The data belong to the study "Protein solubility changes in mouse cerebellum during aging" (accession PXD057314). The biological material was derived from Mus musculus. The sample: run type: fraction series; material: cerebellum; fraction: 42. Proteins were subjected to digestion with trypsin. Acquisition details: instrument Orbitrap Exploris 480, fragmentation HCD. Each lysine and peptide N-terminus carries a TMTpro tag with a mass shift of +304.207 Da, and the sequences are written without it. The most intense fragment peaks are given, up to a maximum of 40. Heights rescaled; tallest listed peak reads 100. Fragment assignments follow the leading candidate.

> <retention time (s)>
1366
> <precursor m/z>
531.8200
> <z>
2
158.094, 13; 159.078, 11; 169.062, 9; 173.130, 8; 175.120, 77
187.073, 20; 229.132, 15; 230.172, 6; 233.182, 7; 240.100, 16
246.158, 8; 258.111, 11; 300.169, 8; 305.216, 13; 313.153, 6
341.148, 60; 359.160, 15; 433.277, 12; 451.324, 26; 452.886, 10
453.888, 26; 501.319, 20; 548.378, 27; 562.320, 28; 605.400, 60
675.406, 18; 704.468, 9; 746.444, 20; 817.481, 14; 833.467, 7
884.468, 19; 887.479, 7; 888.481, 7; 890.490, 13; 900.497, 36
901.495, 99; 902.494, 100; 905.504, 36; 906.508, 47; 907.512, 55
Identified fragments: 158.094: y1-NH3, 175.120: y1, 229.132: y2-NH3, 246.158: y2, 300.169: y3-NH3, 305.216: cleaved tag, 433.277: b1, 501.319: y5, 562.320: b2, 675.406: b3, 746.444: b4, 817.481: b5
Proposed peptide: QEIAAAR, probability 0.99
Chemical formula: C39[13C]7H80N12[15N]2O14
Monoisotopic mass: 1061.6154 Da
Error: +9.4 ppm
Backbone bonds with an ion: 6 of 6
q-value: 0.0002
Observed mass: 1061.625 Da
Stretches of unproven order: none